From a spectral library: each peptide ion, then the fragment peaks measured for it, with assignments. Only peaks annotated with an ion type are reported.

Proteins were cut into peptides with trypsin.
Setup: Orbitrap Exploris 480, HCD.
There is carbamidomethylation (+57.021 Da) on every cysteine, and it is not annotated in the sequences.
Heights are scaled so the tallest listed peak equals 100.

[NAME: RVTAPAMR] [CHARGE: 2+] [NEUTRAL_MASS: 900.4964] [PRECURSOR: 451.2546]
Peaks
(104.0527 23) [imm M],(112.0868 14) [imm R-NH3],(157.1085 15) [y1-H2O],(158.0921 14) [y1-NH3],(175.1187 67) [y1]
(263.1617 6) [b5++],(289.1321 14) [y2-NH3],(428.2607 18) [b4],(442.7421 100) [precursor-NH3++],(457.2205 10) [y4-NH3]
(474.2488 12) [y4],(545.2855 5) [y5],(568.3568 8) [a6],(579.3242 6) [b6-NH3],(596.3507 41) [b6]
(646.3331 30) [y6],(699.3958 26) [a7],(710.3667 4) [b7-NH3],(727.3911 33) [b7],(745.4029 36) [y7]
Est. probability: 99%

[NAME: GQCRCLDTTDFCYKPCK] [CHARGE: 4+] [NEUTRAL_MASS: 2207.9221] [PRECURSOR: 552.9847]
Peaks
(101.0709 16) [imm Q],(120.0807 57) [imm F],(129.1022 100) [y1-H2O],(130.0864 21) [y1-NH3],(133.0430 26) [imm C(cam)]
(136.0757 23) [imm Y],(147.1126 23) [y1],(404.1954 98) [y3],(501.7299 40) [y7++],(532.2908 23) [y4]
(559.2398 56) [y8++],(609.7665 64) [y9++],(660.2889 57) [y10++],(695.3524 34) [y5],(708.7961 39) [y11-H2O++]
(717.8048 81) [y11++],(855.3842 43) [y6],(890.3519 35) [b7],(1002.4512 25) [y7],(1117.4829 23) [y8]
Est. probability: 99%

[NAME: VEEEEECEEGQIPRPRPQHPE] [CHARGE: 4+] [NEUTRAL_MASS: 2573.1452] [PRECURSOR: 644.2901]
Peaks
(102.0549 61) [imm E],(110.0712 10) [imm H],(133.0428 24) [imm C(cam)],(201.1231 100) [a2],(229.1182 82) [b2]
(231.0967 30) [int. EE-CO],(241.0814 44) [int. EE-H2O],(245.1125 72) [y2],(259.0918 45) [int. EE],(290.0793 8) [int. EC]
(358.1610 14) [b3],(370.1233 21) [int. EEE-H2O],(388.1354 13) [int. EEE],(514.2700 8) [y13+++],(557.2962 19) [y9++]
(610.6265 28) [y15+++],(639.7961 10) [precursor-H2O++++],(653.6417 12) [y16+++],(696.6586 13) [y17+++],(706.3808 41) [y12++]
(739.6736 8) [y18+++],(770.8999 43) [y13++],(782.6884 22) [y19+++],(825.7021 9) [y20+++],(835.4227 51) [y14++]
(915.4385 68) [y15++],(970.9557 8) [y16-H2O++],(979.9597 42) [y16++],(1044.4805 35) [y17++],(1109.0060 12) [y18++]
Est. probability: 99%